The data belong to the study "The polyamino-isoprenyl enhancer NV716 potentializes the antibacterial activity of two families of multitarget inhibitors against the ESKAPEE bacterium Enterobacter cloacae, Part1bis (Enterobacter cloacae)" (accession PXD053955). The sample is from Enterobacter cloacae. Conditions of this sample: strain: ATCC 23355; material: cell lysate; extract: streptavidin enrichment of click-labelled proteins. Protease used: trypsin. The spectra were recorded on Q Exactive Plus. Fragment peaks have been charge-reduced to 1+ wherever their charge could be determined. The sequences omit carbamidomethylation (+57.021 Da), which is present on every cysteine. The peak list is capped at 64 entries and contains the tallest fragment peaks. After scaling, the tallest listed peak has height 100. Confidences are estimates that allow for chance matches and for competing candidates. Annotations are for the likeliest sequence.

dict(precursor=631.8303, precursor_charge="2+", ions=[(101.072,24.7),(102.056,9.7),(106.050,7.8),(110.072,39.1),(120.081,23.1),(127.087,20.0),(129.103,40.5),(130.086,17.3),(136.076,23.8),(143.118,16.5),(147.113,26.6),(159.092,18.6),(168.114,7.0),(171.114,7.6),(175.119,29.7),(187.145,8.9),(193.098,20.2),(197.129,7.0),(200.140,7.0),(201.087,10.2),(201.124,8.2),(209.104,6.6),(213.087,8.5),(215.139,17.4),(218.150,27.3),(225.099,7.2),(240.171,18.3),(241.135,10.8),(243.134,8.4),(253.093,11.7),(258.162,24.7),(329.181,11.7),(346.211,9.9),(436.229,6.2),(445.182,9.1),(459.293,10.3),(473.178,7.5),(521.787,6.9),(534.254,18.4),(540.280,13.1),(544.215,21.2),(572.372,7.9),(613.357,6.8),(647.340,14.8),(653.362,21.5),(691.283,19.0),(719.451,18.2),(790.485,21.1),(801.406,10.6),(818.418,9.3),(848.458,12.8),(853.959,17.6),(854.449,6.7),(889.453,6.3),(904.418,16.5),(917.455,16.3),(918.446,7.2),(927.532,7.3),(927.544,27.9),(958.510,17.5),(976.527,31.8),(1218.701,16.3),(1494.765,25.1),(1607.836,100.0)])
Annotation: imm. Q (101.072); imm. H (110.072); imm. F (120.081); y1-H2O (129.103); y1-NH3 (130.086); imm. Y (136.076); y1 (147.113); a2 (193.098); y2-H2O (200.140); y2-NH3 (201.124); y2 (218.150); y3-NH3 (329.181); y3 (346.211); a4 (445.182); y4 (459.293); b4 (473.178); y9++ (521.787); b5 (544.215); y5 (572.372); b6 (691.283); y6 (719.451); y7 (790.485); a8 (889.453); b8 (917.455); y8 (927.544)
First choice: GYDHAFLLQAK (0.99)
Formula: C59H87N15O16 | Monoisotopic mass: 1261.6455 Da | Share of listed intensity explained: 42% | Cleavages seen: 9 of 10 | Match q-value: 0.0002 | Order not fixed by the main ion series: G1-Y2